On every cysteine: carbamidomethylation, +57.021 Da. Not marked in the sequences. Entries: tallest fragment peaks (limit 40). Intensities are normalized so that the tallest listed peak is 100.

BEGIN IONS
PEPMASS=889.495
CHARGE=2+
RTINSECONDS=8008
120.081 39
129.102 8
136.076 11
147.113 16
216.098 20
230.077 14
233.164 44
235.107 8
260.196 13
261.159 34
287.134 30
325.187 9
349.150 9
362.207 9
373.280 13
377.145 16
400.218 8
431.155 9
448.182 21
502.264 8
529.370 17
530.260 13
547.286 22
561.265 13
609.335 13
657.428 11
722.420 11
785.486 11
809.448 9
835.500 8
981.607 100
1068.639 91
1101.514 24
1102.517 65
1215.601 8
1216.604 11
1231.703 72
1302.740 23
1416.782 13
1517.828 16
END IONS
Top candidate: FLTNAYSPVQQGVIIK
Probability correct: 0.99
Could also be: none found
Modified residues: none
Monoisotopic mass: 1776.9774 Da
Bond coverage: 12 of 15
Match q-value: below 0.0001
Protein: PiggyBac transposable element-derived protein 5 (PGBD5, Q8N414)
Position in protein: 414-429
Species: Homo sapiens
Residues the ladder does not order: F1-L2, P8-V9, G12-V13
Labelled peaks:
y9: 981.607
y10: 1068.639
y11: 1231.703
a2: 233.164
immonium F: 120.081
b2: 261.159
int TNA: 287.134
y12: 1302.740
b5: 547.286
int TN: 216.098
y5: 529.370
y1: 147.113
y14: 1517.828
int PVQQGV: 609.335
y13: 1416.782
y2: 260.196
b5-NH3: 530.260
y3: 373.280
y6: 657.428
y7: 785.486
immonium Y: 136.076
int PVQ: 325.187
int NAY: 349.150
b3: 362.207
y1-H2O: 129.102
int AY: 235.107
int LTNA: 400.218
Apparently also in the isolation window: DNFALIPEGTNGIEER (2+), giving b2 230.077, b3 377.145, b4 448.182, b5 561.265, y10 1101.514

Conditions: The sample comes from Homo sapiens. Proteins were cut into peptides with trypsin. Fragmentation used: HCD.